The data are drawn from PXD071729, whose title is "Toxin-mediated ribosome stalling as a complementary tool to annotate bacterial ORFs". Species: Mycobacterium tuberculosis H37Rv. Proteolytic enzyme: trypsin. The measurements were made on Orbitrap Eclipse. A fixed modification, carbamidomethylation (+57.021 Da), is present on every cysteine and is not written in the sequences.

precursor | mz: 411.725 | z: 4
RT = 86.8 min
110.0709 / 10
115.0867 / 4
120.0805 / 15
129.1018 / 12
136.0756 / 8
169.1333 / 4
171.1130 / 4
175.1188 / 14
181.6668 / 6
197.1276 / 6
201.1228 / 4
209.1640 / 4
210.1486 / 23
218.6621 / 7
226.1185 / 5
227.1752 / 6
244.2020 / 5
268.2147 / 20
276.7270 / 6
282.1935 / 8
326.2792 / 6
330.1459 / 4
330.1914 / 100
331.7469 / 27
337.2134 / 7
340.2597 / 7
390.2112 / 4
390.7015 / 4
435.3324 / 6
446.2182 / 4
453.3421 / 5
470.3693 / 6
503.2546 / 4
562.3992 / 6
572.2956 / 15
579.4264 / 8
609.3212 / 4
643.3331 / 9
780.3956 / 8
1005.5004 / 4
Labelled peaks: y1 +R (175.1188), y4 +PHY (572.2956), y5 +A (643.3331), y6 +H (780.3956), y6(2+) (390.7015), y8 +PQ (1005.5004), y8(2+) (503.2546), b2 +IG (171.1130), y7-NH3(2+) (446.2182), immonium H (110.0709), immonium Y (136.0756)
Best candidate: IGVQLQPQHAPHYR (fairly high)
Modifications: none
Calculated mass: 1642.8692 Da
Intensity explained: 20%
Backbone bonds with an ion: 6 of 13
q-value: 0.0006
Protein match: Possible oxidoreductase (Rv0044c, P71701)